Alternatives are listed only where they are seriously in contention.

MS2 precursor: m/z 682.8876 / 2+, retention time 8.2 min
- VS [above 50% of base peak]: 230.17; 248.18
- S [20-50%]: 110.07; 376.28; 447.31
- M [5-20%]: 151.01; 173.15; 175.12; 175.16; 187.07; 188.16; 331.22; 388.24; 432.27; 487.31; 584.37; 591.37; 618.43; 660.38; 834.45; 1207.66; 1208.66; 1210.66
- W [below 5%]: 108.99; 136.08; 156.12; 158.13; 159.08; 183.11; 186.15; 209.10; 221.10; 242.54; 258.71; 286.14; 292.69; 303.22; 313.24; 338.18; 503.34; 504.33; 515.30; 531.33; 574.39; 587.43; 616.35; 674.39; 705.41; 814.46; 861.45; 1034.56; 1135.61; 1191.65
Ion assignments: {"y1 +K(+229.16)": 376.28, "y2 +Q": 504.33, "y3 +S": 591.37, "y4 +N": 705.41, "y5 +E": 834.45, "y7 +TV": 1034.56, "b1 +(+229.16)-T": 331.22, "b2 +T": 432.27, "b3 +V": 531.33, "b4 +E": 660.38, "b6 +NS": 861.45, "y2-17": 487.31, "a1": 303.22, "a3": 503.34, "whole tag": 230.17}
Best candidate: (+229.16)-TTVENSQK(+229.16)
Estimated probability: 0.99
Modifications: a TMT 6/10/11-plex tag on the N-terminus and a TMT 6/10/11-plex tag on K8
Molecular formula: C52[13C]8H103N13[15N]2O20
Theoretical neutral mass: 1363.7713 Da
Matched intensity: 43%

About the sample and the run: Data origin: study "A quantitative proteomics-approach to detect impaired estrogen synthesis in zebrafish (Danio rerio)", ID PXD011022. Derived from Danio rerio. The sample: material: testis; time: 21 days exposure. The proteins were cleaved with trypsin. Acquisition instrument: Q Exactive.